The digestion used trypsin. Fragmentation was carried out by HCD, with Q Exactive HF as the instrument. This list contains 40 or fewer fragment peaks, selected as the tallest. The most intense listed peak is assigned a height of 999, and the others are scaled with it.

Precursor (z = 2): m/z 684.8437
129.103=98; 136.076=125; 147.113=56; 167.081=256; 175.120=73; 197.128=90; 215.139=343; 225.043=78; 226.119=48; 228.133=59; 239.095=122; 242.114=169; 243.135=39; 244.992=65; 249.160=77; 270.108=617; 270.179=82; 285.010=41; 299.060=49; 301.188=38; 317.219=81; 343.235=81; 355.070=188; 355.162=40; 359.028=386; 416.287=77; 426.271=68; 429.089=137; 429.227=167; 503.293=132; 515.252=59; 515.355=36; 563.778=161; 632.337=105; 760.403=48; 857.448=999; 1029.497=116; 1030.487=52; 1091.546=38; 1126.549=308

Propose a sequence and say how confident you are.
{"ELPD[+57.0215]PQESIQR": "90%"}

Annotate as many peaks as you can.
* 175.120 = y1+
* 503.293 = y4+
* 632.337 = y5+
* 760.403 = y6+
* 857.448 = y7+
* 429.227 = y7++
* 1029.497 = y8+
* 515.252 = y8++
* 1126.549 = y9+
* 563.778 = y9++
* 243.135 = b2+
* 215.139 = a2+
* 226.119 = int(PQ)
* 242.114 = int(PD[+57.0215]-CO)
* 270.108 = int(PD[+57.0215])
* 355.162 = int(PQE)

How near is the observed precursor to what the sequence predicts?
Calc. m/z 684.8413, error +3.5 ppm.

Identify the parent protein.
Serotransferrin (TF, Q29443, Bos taurus), residues 156 to 166.

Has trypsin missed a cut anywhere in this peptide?
No missed cleavages.

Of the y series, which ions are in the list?
y1, y4, y5, y6, y7, y8 and y9.